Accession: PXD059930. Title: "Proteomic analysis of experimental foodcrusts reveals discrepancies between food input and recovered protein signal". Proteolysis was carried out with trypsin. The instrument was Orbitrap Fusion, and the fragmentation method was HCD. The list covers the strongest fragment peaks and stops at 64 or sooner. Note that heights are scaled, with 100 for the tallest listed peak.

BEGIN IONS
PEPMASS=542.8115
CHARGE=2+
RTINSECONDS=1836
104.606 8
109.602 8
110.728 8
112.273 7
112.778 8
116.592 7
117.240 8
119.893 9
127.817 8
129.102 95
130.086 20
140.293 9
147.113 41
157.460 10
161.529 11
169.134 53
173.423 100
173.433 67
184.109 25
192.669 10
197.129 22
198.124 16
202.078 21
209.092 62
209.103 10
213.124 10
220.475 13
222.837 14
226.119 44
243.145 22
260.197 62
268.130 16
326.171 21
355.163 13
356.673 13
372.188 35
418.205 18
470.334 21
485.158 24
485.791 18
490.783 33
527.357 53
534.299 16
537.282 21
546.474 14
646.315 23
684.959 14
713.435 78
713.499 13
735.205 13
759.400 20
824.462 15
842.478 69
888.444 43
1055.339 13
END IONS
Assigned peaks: 129.102 (y1-H2O) | 713.435 (y6) | 842.478 (y7) | 260.197 (y2) | 527.357 (y5) | 226.119 (b2-NH3) | 147.113 (y1) | 372.188 (b3) | 243.145 (b2) | 470.334 (y4) | 130.086 (y1-NH3) | 485.791 (y8++) | 534.299 (precursor-NH3++) | 824.462 (y7-H2O) | 355.163 (b3-NH3) | 356.673 (b6++)
Peptide call: NKEWGPILK (99%)
Molecular formula: C51H81N13O13
Explained intensity: 43%
Bond coverage: 8 of 8
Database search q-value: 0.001
Source protein: Glycerol-3-phosphate dehydrogenase [NAD(+)] (LOC100136539, Q98SJ9)
Taxon: Salmo salar
Observed mass: 1083.608 Da
Order not shown by the fragments: none